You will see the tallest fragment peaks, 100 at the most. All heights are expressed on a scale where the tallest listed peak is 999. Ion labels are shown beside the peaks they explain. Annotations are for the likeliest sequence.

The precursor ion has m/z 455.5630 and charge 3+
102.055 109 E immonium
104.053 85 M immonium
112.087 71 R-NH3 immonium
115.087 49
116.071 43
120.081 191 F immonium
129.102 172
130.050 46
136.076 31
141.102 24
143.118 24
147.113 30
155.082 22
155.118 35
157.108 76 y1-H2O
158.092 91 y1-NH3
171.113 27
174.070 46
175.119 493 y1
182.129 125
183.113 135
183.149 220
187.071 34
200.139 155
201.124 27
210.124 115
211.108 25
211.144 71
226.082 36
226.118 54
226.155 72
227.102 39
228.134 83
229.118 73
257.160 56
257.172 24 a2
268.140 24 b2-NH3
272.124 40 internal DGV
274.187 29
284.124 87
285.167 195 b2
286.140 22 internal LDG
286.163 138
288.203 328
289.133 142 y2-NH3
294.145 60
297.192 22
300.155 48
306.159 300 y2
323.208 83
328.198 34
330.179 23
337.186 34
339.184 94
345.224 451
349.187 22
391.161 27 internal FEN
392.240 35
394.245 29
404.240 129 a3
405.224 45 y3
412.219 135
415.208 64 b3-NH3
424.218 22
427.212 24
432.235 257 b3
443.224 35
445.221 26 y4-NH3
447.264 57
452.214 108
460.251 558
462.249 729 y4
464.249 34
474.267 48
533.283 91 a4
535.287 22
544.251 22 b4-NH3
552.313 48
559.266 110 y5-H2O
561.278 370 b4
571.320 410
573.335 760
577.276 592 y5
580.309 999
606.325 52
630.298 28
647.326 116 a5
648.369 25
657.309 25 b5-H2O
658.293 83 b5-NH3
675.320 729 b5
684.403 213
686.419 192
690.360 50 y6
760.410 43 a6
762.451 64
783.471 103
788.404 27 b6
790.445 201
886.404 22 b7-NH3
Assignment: RQFENLDGVMR (0.99)
PTMs: none
Elemental formula: C57H93N19O18S
Matched intensity: 42%
Cleavages seen: 9 of 10
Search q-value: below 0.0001
Species: Dicentrarchus labrax
Neutral mass: 1363.667 Da
Likely co-fragmented peptide: QVLPADLR, charge 2, m/z 456.27; its peaks: b2 at 228.134, y2 at 288.203, y4 at 474.267, y5 at 571.320, y6 at 684.403, y7 at 783.471

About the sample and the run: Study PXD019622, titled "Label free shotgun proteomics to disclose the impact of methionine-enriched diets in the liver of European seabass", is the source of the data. Derived from Dicentrarchus labrax. Recorded for this sample: material: liver; time: 85 days of feeding. Enzymatic digestion was performed using trypsin. Note that the instrument was Q Exactive.